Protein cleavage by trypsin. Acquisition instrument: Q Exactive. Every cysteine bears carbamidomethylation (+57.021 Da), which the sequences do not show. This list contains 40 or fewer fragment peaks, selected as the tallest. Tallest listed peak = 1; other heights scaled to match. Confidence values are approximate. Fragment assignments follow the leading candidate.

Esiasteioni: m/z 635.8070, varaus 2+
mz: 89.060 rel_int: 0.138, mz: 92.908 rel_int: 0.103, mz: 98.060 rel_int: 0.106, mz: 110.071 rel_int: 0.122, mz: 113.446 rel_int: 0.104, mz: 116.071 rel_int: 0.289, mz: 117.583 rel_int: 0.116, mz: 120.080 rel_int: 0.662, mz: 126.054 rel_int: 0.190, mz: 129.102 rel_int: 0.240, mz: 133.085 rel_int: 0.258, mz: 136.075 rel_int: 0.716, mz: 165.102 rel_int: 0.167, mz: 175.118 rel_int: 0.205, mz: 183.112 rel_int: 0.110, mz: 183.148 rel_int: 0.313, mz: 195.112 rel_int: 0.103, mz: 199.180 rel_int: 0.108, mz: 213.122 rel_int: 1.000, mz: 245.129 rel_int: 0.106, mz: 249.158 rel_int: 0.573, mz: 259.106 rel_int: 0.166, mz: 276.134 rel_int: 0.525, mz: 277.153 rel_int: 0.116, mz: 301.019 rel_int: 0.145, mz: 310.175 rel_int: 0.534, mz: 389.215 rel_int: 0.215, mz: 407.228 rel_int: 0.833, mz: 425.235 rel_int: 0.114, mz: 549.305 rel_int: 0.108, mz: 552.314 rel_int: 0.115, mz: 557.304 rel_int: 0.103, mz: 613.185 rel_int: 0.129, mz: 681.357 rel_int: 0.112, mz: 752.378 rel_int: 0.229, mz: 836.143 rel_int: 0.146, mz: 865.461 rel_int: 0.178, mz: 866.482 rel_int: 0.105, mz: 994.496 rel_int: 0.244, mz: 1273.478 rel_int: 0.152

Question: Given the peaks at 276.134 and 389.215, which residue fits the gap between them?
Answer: The residue matching the gap of 113.081 is leucine or isoleucine (L/I), residue mass 113.084.

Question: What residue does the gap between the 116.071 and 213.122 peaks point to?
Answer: gap=97.051; residue=proline (P); residue mass=97.053

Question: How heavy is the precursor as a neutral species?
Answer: 1269.599 Da, i.e. (m/z − 1.00728) × 2.

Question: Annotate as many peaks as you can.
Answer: 116.071 -> y1 +P; 213.122 -> y2 +P; 310.175 -> y3 +P; 407.228 -> y4 +P; 276.134 -> b2 +FQ; 389.215 -> b3 +L; 98.060 -> y1-H2O; 195.112 -> y2-H2O; 259.106 -> b2-NH3; 245.129 -> LM internal; 120.080 -> immonium F

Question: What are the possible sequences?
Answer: FQLMAGDTPPPP
How sure: 99%
Not ruled out: none close

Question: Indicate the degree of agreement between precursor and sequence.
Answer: The calculated value is m/z 635.8105, and the resulting error is -5.4 ppm.

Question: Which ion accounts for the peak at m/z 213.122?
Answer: The ion y2 accounts for m/z 213.122: the last 2 residues (PP), charge 1+.

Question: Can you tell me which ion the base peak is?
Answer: m/z: 213.122 | Ion: y2 | Description: the last 2 residues (PP), charge 1+

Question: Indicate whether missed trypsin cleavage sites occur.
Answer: Zero missed sites.